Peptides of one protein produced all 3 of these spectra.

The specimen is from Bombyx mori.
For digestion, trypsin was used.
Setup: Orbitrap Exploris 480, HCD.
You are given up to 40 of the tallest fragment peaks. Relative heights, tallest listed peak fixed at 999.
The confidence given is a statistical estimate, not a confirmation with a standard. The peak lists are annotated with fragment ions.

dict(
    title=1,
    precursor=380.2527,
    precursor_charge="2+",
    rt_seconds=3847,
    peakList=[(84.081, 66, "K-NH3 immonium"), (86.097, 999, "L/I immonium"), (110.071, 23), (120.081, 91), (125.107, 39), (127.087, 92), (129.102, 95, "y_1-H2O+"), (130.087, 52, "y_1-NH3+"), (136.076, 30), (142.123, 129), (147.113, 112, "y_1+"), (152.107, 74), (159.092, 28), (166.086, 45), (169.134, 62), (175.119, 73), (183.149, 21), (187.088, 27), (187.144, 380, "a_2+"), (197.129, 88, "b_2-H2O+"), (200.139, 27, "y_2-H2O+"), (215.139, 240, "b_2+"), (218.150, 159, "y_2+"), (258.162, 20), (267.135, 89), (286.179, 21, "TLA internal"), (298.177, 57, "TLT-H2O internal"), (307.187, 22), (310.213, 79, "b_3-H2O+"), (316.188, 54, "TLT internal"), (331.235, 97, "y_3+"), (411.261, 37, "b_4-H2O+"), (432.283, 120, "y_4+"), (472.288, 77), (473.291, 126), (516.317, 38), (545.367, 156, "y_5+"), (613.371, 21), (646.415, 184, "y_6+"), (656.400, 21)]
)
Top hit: LTLTLAK
Certainty: almost certain, 99%

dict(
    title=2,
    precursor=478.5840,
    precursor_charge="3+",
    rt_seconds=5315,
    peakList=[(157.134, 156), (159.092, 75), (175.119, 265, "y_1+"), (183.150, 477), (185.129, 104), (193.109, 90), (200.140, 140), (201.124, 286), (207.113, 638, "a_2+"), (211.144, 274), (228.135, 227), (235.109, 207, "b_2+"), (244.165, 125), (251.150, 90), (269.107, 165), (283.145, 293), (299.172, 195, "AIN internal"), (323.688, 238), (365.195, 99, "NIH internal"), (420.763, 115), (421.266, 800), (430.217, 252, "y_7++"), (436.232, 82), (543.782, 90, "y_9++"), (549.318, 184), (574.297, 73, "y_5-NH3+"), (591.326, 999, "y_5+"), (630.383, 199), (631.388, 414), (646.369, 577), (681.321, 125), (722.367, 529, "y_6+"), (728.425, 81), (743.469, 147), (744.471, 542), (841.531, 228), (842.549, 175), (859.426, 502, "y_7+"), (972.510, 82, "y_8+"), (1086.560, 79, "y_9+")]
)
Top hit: YAINIHMPTFAR
Certainty: almost certain, 99%

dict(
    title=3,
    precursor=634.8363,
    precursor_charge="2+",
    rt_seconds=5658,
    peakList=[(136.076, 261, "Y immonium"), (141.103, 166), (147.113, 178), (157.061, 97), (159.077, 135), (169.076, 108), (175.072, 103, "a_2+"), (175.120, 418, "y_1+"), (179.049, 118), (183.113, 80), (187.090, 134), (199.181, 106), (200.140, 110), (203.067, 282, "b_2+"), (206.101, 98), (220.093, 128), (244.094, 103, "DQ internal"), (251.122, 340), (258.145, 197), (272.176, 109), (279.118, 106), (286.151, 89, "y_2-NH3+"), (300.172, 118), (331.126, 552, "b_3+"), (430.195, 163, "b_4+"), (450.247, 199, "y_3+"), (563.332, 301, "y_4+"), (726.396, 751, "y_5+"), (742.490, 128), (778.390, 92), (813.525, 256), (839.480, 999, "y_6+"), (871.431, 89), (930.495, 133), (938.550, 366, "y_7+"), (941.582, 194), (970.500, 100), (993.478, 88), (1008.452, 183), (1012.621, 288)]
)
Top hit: SDQVLYLFQR
Certainty: almost certain, 99%
Apparently also in the isolation window: SAVAQAELLVLR/2 at m/z 635.38, with b_2+ 159.077, b_3+ 258.145, y_6+ 742.490, y_7+ 813.525, y_8+ 941.582, y_9+ 1012.621

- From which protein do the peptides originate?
  Uncharacterized protein (A0A8R2AM72).

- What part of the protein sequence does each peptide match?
  YAINIHMPTFAR (238-249), SDQVLYLFQR (279-288), LTLTLAK (1013-1019).

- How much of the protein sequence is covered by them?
  3% of the sequence (29 out of 1158 residues).